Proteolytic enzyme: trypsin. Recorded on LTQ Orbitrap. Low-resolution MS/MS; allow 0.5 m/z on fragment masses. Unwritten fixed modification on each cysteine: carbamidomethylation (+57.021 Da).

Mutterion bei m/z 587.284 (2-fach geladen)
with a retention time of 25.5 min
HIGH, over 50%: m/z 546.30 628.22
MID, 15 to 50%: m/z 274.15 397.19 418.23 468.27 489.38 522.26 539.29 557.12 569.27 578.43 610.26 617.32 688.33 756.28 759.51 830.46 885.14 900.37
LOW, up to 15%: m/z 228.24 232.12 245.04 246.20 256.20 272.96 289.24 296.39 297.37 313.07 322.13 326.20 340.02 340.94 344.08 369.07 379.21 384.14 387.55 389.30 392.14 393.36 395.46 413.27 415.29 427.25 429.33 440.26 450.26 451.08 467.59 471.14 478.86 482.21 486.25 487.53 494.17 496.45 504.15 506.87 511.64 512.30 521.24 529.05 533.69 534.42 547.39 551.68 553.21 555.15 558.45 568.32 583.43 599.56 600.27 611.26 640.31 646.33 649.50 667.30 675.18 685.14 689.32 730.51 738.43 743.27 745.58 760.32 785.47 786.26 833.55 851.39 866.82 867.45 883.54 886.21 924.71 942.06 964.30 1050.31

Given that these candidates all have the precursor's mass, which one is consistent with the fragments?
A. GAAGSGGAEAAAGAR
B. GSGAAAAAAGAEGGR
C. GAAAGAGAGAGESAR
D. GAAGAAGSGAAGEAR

B

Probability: 0.99
Labelled peaks: y2 232.12; y3 289.24; y4 418.23; y5 489.38; y6 546.30; y7 617.32; y8 688.33; y9 759.51; y10 830.46; b5 344.08; b6 415.29; b7 486.25; b8 557.12; b9 628.22; b10 685.14; b11 756.28; y11-H2O 883.54; b5-H2O 326.20; b6-H2O 397.19; b7-H2O 468.27; b8-H2O 539.29; b9-H2O 610.26; b10-H2O 667.30; b11-H2O 738.43; a4 245.04; precursor-H2O(2+) 578.43; y6 isotope 547.39; b9-H2O isotope 611.26; y8 isotope 689.32; y9 isotope 760.32